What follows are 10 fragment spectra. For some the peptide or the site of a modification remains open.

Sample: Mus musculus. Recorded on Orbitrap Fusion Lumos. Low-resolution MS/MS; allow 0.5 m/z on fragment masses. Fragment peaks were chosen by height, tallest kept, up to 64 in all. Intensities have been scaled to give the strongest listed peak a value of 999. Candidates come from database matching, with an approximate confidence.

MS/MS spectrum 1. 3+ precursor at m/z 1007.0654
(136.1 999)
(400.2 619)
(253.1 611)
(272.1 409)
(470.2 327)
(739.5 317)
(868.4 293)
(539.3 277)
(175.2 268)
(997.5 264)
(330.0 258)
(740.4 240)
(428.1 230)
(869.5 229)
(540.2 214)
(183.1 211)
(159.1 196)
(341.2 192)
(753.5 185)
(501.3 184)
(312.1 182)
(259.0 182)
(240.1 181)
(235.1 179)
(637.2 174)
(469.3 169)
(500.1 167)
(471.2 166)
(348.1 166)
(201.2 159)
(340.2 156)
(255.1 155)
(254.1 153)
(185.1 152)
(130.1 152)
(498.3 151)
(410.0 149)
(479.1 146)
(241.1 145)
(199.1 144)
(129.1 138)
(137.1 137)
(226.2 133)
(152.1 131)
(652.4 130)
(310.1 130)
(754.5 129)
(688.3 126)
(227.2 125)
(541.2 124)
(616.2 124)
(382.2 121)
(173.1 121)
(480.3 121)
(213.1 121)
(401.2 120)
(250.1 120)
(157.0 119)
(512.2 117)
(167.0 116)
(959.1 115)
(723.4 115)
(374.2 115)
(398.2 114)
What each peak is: -
Top hit: no peptide assigned

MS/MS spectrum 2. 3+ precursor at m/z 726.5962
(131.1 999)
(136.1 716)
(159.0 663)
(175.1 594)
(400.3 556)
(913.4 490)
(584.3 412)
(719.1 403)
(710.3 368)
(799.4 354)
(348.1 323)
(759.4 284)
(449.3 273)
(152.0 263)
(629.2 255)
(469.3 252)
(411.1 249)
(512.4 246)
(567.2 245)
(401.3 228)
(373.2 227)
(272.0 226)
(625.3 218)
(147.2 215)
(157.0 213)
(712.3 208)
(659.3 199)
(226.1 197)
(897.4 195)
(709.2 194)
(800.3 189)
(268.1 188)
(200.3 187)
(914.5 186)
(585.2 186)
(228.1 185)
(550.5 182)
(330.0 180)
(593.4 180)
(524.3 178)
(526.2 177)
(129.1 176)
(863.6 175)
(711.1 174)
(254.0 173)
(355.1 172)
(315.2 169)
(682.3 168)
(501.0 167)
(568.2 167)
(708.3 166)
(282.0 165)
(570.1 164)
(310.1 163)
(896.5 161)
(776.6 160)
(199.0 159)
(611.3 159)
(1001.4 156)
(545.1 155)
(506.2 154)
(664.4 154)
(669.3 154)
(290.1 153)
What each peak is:
* 175.1 = y1
* 400.3 = y3
* 567.2 = y4
* 682.3 = y5
* 897.4 = y7
* 449.3 = y7(2+)
* 506.2 = y8(2+)
* 159.0 = b2
* 709.2 = b6
* 157.0 = y1-H2O
* 469.3 = y4-H3PO4
* 712.3 = y6-H3PO4
* 799.4 = y7-H3PO4
* 913.4 = y8-H3PO4
* 228.1 = b3-H3PO4
* 131.1 = a2
* 584.3 = b10(2+) or y5-H3PO4
* 800.3 = y7-H3PO4 13C
* 914.5 = y8-H3PO4 13C
Top hit: SAS[Phospho]SDT[Phospho]SEELNSQDS[Phospho]PKR
Posterior probability: 30%
Other possibilities: SAS[Phospho]SDTS[Phospho]EELNSQDS[Phospho]PKR (prob. 20%); SASS[Phospho]DT[Phospho]SEELNSQDS[Phospho]PKR (prob. 15%); SASS[Phospho]DTS[Phospho]EELNSQDS[Phospho]PKR (prob. 15%); something unlisted (prob. 20%)
Localization is not certain.

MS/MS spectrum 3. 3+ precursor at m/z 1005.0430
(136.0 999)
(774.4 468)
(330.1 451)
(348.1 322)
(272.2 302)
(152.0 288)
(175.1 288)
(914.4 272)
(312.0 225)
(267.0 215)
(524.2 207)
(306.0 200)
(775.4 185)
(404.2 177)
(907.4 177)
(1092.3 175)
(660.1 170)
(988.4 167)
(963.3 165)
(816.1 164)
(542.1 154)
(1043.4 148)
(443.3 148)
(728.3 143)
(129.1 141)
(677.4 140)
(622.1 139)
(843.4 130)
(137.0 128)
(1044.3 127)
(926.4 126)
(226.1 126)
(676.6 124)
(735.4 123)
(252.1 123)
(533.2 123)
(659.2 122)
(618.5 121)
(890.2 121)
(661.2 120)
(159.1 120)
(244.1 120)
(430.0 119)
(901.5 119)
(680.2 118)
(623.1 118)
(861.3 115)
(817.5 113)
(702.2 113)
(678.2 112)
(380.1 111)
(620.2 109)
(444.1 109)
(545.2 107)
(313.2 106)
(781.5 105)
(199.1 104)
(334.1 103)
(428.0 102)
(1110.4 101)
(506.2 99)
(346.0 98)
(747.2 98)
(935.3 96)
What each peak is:
* 175.1 = y1
* 404.2 = y3
* 533.2 = y4
* 620.2 = y5
* 677.4 = y6
* 774.4 = y7
* 267.0 = b2
* 545.2 = b4
* 660.1 = b5
* 747.2 = b6
* 963.3 = b8
* 1092.3 = b9
* 843.4 = y8-H3PO4
* 914.4 = y9-H3PO4
* 1043.4 = y10-H3PO4
* 935.3 = a8
* 136.0 = imm Y
* 775.4 = y7 13C
Top hit: HEYDDSSEEQSAEDSYEAS[Phospho]PGSETQR
Posterior probability: 90%
Other possibilities: nothing close
Modifications: phosphorylation on S19; Chemical formula: C117H170N33O59P; Theoretical neutral mass: 3012.1054 Da; Cleavages seen: 12 of 25

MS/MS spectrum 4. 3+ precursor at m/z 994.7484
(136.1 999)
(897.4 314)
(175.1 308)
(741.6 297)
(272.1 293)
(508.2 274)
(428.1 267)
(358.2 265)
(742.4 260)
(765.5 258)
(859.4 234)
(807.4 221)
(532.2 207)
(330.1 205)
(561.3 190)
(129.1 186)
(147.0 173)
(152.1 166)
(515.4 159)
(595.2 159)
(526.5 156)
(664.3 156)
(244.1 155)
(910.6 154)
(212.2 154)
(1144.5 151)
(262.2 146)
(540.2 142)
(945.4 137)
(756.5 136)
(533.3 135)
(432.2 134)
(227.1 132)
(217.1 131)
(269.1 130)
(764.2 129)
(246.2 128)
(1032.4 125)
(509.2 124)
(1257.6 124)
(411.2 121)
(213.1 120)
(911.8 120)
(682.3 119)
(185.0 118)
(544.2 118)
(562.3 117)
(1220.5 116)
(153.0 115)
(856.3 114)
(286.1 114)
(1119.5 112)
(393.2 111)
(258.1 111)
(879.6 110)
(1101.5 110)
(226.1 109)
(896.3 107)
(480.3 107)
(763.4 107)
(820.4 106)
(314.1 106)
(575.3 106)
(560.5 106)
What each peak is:
* 175.1 = y1
* 432.2 = y4
* 561.3 = y5
* 1101.5 = y19(2+)
* 272.1 = b3
* 508.2 = b5
* 595.2 = b6
* 682.3 = b7
* 358.2 = y3-NH3
* 544.2 = y5-NH3
* 945.4 = y9-H3PO4
* 1032.4 = y10-H3PO4
* 1119.5 = y11-H3PO4
* 1220.5 = y12-H3PO4
* 664.3 = b7-H2O
* 763.4 = b8-H2O
* 244.1 = a3
* 480.3 = a5
* 1257.6 = b12-H3PO4 or y23-H3PO4(2+)
* 136.1 = imm Y
* 509.2 = b5 13C
Top hit: SALVHSSVETYT[Phospho]PPDTSSAS[Phospho]EDEGSLR
Posterior probability: 65%
Other possibilities: SALVHSSVET[Phospho]YTPPDTSSAS[Phospho]EDEGSLR (prob. 15%); SALVHSSVETYT[Phospho]PPDTSS[Phospho]ASEDEGSLR (prob. 5%)
Localization is not certain.

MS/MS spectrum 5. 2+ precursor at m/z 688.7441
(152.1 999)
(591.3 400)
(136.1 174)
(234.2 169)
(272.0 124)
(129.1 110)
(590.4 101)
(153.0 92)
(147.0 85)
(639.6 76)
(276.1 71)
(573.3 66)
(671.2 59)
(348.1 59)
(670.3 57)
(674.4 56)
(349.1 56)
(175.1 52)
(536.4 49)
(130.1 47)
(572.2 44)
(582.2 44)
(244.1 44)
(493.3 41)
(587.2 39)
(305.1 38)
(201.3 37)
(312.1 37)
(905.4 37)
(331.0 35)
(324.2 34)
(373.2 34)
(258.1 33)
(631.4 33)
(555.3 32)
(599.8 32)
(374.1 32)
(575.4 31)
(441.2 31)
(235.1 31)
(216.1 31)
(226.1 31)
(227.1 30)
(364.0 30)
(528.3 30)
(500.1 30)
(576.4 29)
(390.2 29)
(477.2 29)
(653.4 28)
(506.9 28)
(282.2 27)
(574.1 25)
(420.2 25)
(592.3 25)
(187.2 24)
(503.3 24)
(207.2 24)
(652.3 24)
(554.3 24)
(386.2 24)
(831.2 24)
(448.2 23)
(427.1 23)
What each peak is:
* 147.0 = y1
* 234.2 = y2
* 448.2 = y4
* 674.4 = y6
* 305.1 = b2
* 129.1 = y1-H2O
* 207.2 = b2-H3PO4
* 831.2 = b8-H3PO4
* 364.0 = a3
Top hit: S[Phospho]HSGSS[Phospho]PEVDSK
Posterior probability: 65%
Other possibilities: S[Phospho]HS[Phospho]GSSPEVDSK (prob. 25%); S[Phospho]HSGS[Phospho]SPEVDSK (prob. 5%)
Localization is not certain.

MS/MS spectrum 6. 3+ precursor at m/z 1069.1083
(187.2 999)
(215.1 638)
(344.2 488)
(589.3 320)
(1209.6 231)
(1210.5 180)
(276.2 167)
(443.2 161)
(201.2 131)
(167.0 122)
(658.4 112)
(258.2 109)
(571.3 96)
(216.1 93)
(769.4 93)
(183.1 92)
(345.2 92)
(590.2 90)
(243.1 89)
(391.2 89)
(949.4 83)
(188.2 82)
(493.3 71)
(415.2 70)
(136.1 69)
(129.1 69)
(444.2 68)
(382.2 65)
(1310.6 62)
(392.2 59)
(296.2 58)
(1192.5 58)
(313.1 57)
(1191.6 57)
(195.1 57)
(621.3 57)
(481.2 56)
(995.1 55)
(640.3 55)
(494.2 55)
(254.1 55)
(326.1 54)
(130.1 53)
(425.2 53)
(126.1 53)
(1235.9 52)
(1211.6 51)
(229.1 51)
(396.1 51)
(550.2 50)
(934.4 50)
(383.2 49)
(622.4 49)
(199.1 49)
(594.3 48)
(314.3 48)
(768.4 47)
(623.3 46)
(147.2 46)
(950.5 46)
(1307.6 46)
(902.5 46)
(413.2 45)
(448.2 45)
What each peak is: -
Top hit: no confident match

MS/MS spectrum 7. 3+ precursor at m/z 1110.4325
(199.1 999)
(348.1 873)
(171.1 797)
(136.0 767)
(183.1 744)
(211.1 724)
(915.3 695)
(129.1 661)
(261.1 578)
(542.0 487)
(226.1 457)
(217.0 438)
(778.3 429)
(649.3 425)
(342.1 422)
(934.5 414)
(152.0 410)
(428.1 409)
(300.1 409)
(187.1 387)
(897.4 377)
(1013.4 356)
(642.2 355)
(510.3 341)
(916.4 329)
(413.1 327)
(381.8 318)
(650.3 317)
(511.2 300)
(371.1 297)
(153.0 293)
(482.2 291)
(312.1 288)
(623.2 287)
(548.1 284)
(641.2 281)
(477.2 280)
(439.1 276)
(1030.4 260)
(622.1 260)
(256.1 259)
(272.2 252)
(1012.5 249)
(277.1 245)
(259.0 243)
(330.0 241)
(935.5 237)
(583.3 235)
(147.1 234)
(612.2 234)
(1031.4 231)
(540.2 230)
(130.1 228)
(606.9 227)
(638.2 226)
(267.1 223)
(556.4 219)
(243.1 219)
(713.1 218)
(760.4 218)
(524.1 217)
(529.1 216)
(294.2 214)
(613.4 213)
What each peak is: -
Top hit: no confident match

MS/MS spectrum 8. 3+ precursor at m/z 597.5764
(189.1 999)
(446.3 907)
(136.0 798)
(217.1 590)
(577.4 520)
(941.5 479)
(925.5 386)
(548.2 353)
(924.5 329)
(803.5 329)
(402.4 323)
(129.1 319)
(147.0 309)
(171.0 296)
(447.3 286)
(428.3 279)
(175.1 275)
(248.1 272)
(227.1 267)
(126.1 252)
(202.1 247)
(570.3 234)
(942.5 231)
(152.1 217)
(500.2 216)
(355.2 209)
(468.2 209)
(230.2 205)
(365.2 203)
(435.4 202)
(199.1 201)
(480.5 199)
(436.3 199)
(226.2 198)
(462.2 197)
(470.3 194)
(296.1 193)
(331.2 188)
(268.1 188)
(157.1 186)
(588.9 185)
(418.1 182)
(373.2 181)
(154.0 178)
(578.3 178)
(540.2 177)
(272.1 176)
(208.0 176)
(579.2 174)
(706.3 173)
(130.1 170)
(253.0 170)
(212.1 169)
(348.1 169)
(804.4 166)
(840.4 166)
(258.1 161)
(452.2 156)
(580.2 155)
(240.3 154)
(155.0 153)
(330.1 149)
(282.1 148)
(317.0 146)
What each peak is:
* 147.0 = y1
* 248.1 = y2
* 446.3 = y4
* 577.4 = y5
* 803.5 = y7
* 217.1 = b2
* 331.2 = b3
* 129.1 = y1-H2O
* 230.2 = y2-H2O
* 428.3 = y4-H2O
* 480.5 = y9-H3PO4(2+)
* 199.1 = b2-H2O
* 189.1 = a2
* 402.4 = b8-H2O(2+) or y7(2+)
* 706.3 = y6 or a7
* 447.3 = y4 13C
* 578.3 = y5 13C
* 804.4 = y7 13C
Top hit: SENSSTQSS[Phospho]PEMPTTK
Posterior probability: 75%
Other possibilities: SENSSTQS[Phospho]SPEMPTTK (prob. 15%)
Localization is not certain.

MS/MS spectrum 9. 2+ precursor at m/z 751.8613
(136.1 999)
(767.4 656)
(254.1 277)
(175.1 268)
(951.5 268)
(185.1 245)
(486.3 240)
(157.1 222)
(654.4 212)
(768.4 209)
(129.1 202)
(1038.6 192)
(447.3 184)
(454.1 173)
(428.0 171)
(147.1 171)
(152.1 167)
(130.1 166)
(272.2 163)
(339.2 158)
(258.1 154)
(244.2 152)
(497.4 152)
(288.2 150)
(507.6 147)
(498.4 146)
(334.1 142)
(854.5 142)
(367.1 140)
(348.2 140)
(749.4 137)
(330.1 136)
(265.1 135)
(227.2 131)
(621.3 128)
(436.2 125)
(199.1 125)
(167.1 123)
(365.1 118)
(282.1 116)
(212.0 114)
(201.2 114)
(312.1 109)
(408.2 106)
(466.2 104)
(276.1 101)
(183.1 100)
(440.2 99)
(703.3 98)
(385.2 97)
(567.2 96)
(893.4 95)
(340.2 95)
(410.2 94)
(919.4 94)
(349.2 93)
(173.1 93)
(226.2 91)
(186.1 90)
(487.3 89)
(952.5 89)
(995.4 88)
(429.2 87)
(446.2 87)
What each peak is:
* 147.1 = y1
* 276.1 = y2
* 486.3 = y4
* 767.4 = y7
* 854.5 = y8
* 951.5 = y9
* 1038.6 = y10
* 265.1 = b2
* 129.1 = y1-H2O
* 258.1 = y2-H2O
* 749.4 = y7-H2O
* 167.1 = b2-H3PO4
* 254.1 = b3-H3PO4
* 334.1 = b3-H2O
* 367.1 = b4-H3PO4
* 454.1 = b5-H3PO4
* 919.4 = b10-H3PO4
* 487.3 = y4 13C
* 768.4 = y7 13C
* 952.5 = y9 13C
Top hit: S[Phospho]PSLSPSPPSPIEK
Posterior probability: 55%
Other possibilities: SPSLS[Phospho]PSPPSPIEK (prob. 35%)
Localization is not certain.

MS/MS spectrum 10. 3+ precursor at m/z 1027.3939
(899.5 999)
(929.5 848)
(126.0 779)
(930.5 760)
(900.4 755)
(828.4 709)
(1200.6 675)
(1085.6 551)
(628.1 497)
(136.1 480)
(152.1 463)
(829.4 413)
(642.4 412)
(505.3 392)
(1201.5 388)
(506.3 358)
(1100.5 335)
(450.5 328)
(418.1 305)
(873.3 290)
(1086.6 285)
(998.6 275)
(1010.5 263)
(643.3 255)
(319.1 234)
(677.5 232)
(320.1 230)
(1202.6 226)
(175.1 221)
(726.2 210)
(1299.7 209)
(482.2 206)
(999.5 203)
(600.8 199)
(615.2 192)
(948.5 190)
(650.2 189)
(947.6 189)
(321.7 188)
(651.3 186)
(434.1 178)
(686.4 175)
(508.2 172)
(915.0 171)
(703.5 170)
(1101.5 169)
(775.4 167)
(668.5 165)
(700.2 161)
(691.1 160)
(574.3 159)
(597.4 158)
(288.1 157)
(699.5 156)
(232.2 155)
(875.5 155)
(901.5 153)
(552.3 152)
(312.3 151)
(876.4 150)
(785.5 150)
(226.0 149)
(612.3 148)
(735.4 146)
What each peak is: -
Top hit: unknown